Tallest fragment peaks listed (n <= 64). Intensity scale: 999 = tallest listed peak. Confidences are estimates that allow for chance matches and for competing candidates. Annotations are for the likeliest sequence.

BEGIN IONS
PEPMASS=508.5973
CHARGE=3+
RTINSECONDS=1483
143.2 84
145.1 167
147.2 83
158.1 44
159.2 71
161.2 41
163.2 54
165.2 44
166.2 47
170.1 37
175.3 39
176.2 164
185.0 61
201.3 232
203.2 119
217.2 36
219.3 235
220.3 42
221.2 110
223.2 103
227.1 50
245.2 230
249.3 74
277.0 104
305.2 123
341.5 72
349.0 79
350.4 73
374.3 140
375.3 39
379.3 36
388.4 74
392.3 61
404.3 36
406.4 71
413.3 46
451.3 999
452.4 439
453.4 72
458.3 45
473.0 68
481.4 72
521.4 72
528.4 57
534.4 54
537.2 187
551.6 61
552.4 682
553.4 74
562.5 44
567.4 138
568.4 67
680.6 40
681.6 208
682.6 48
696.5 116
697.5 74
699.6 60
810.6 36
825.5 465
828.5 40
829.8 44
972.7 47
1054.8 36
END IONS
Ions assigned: 451.3: y1, 552.4: y2, 277.0: y2^2, 699.6: y3, 828.5: y4, 567.4: b2, 696.5: b3, 825.5: b4, 413.3: b4^2, 972.7: b5, 534.4: y2-H2O, 681.6: y3-H2O, 537.2: b6^2 or y6^2, 553.4: y2 13C, 568.4: b2 13C, 682.6: y3-H2O 13C
Possible sequences:
- (itraq8)-M(ox)DEEFTK(itraq8): 99%
Formula: C52[13C]14H106N14[15N]2O22S
Monoisotopic mass: 1522.7799 Da
Precursor mass error: -6.4 ppm
Share of listed intensity explained: 45%
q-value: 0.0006
Measured neutral mass: 1522.770 Da
Order not shown by the fragments: M1-D2

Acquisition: The origin of the sample is Rattus rattus. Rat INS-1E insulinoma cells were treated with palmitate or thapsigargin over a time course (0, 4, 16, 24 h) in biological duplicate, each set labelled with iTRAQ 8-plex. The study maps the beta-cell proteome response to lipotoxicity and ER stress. Digestion protease: trypsin. Instrument = LTQ Orbitrap Velos; fragmentation = CID. Expect fragment mass errors of up to 0.5 m/z.